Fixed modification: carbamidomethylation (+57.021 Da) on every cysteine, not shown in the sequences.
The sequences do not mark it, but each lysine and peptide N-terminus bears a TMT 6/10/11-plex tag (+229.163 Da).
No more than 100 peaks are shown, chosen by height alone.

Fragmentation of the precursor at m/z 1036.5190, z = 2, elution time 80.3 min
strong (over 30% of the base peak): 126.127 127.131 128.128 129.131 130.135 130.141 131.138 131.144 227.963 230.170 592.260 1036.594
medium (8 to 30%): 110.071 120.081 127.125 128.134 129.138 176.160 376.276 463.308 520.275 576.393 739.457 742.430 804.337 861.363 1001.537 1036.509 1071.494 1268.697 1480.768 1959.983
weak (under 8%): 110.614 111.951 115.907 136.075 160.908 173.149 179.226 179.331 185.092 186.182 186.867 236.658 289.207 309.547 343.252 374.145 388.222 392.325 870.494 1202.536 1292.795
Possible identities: {"SCDPDGPLMMYISK": "99%"}
Molecular formula: C84[13C]8H148N18[15N]2O27S3; Calculated monoisotopic mass: 2071.0194 Da; Matched intensity: 74%; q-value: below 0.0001; Protein match: Eukaryotic translation elongation factor 2 (eEF2, P13060); Residues: 373-386; Protein's organism: Drosophila melanogaster; Precursor neutral mass: 2071.023 Da; Residues the ladder does not order: S1-D3, P4-D5, P7-L8
Ion assignments: tag reporter = 126.127; tag reporter = 127.125; tag reporter = 127.131; tag reporter = 128.128; tag reporter = 128.134; tag reporter = 129.131; tag reporter = 129.138; tag reporter = 130.135; tag reporter = 130.141; tag reporter = 131.138; tag reporter = 131.144; imm(Y) = 136.075; tag ion = 230.170; a1 = 289.207; y1 = 376.276; y2 = 463.308; y3 = 576.393; b3 = 592.260; y4 = 739.457; b5 = 804.337; b6 = 861.363; y5 = 870.494; y6 = 1001.537; b8 = 1071.494; b9 = 1202.536; y9 = 1268.697; y11 = 1480.768

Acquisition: Origin (species): Drosophila melanogaster. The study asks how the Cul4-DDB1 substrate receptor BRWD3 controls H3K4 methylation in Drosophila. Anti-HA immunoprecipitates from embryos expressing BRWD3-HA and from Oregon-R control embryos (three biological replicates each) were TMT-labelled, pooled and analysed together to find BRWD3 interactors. Recorded for this sample: material: embryos; time: 18-24 h after egg laying; extract: anti-HA immunoprecipitation; mixed conditions: BRWD3-HA IP and Oregon-R control IP, 3 replicates each. The peptides result from digestion with trypsin. Data were collected with HCD fragmentation on Orbitrap Fusion.